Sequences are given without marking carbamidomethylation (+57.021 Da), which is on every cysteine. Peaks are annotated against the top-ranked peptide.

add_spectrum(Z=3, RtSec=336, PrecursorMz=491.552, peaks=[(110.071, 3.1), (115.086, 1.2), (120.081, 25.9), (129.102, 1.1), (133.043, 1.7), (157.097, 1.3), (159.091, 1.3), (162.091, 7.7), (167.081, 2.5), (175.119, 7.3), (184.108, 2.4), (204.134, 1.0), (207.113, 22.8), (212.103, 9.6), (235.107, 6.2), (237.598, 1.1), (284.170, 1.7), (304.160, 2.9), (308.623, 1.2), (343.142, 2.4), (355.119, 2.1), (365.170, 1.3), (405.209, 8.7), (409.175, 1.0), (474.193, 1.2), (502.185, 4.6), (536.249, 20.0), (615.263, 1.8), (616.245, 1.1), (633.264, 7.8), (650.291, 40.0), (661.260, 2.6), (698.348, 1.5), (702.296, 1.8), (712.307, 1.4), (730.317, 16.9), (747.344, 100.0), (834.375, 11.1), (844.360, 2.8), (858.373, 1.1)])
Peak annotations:
m/z 284.170: y2 +HK
m/z 698.348: y6
m/z 858.373: y7 +C
m/z 355.119: b3 +HGC
m/z 502.185: b4 +F
m/z 615.263: b5 +I
m/z 129.102: y1-H2O
m/z 474.193: a4
m/z 110.071: immonium H
m/z 120.081: immonium F
m/z 133.043: immonium C(cam)
Sequence: HGCFICGELDHK - 90%
Modified residues: only the fixed ones
Elemental formula: C62H93N19O19S2
Explained intensity: 14%
Observed mass: 1471.634 Da
Order not shown by the fragments: H1-C3, G7-D10, H11-K12

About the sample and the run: Cleaved with trypsin. Source instrument: Orbitrap Fusion Lumos.